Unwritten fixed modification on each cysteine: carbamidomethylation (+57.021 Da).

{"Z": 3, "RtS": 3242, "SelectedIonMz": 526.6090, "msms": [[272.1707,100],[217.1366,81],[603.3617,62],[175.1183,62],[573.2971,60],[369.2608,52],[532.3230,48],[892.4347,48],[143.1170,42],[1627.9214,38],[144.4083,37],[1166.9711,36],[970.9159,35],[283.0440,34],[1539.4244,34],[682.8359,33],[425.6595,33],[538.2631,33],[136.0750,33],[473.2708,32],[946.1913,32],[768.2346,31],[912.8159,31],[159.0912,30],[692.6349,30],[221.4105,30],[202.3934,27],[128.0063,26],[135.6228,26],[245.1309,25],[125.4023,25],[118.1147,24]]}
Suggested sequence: RVLYACELTAEPR, near certain
Modified residues: only the fixed ones
Chemical formula: C68H112N20O21S
Monoisotopic mass: 1576.8032 Da
Share of listed intensity explained: 37%
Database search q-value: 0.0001
Order not fixed by the main ion series: R1-L3, C6-E7, T9-E11
Peak identities:
y2+	272.1707
b5+	603.3617
y1+	175.1183
y5+	573.2971
b3+	369.2608
b4+	532.3230
b7+	892.4347
Imm-Y	136.0750

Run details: Sample from Sparus aurata. Conditions of this sample: material: liver; trial: overcrowding; time: 54 days. Protease used: trypsin. The data come from Q Exactive.